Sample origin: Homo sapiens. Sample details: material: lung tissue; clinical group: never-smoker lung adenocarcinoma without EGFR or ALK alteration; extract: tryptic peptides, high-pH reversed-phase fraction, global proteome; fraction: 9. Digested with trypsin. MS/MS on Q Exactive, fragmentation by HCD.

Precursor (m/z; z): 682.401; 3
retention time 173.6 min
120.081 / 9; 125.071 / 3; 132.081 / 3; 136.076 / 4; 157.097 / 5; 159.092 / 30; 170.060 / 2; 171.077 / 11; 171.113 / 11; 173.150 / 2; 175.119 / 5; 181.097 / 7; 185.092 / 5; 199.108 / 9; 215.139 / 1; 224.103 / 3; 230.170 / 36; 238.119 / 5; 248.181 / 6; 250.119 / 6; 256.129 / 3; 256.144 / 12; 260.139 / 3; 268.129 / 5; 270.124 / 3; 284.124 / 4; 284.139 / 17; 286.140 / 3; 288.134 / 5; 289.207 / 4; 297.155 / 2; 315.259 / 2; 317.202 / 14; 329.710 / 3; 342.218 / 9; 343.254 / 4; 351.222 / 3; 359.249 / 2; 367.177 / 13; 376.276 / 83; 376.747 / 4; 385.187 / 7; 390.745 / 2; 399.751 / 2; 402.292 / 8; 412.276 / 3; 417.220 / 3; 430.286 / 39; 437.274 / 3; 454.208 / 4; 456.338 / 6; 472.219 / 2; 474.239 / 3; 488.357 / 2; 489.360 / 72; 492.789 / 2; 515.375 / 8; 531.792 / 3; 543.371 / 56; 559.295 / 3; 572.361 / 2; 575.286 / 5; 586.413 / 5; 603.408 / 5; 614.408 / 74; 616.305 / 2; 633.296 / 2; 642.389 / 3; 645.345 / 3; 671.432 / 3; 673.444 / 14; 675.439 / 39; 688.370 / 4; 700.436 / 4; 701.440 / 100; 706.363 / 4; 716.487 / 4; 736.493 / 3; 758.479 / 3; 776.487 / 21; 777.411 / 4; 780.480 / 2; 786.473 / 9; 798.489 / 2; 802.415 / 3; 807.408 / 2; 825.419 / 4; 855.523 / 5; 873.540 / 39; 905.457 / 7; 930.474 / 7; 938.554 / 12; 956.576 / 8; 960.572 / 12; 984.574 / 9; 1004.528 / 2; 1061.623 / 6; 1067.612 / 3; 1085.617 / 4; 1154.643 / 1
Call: [TMT6plex]-SLLASPWTSPTWLK[TMT6plex] (confidence 99%)
Elemental formula: C92[13C]8H155N19[15N]2O24
Calculated mass: 2044.1763 Da
Cleavages seen: 13 of 13
Source protein: Lysosomal acid glucosylceramidase (GBA1, P04062)
Protein's organism: Homo sapiens
Neutral mass: 2044.181 Da
Peptide ends: one end was not made by the enzyme
Residues the ladder does not order: none
Fragment annotation: 157.097: internal SP-CO, 159.092: imm. W, 171.113: internal PT-CO, 181.097: internal PT-H2O, 185.092: internal SP, 199.108: internal PT, 230.170: intact tag, 238.119: internal ASP-H2O, 256.129: internal ASP, 256.144: internal PW-CO, 260.139: internal WT-CO, 268.129: internal TSP-H2O, 270.124: internal WT-H2O, 284.139: internal PW, 286.140: internal TSP, 288.134: internal WT, 289.207: a1, 317.202: b1, 329.710: y3-NH3^2, 359.249: y1-NH3, 367.177: internal PWT-H2O, 376.276: y1, 385.187: internal PWT, 402.292: a2, 412.276: b2-H2O, 430.286: b2, 437.274: y5^2, 472.219: internal SPWT, 489.360: y2, 515.375: a3, 543.371: b3, 586.413: a4, 614.408: b4, 673.444: a5, 675.439: y3, 701.440: b5, 758.479: y4-H2O, 776.487: y4, 780.480: b6-H2O, 798.489: b6, 855.523: y5-H2O, 873.540: y5, 956.576: a7, 960.572: y6, 984.574: b7, 1061.623: y7, 1067.612: b8-H2O, 1085.617: b8, 1154.643: b9-H2O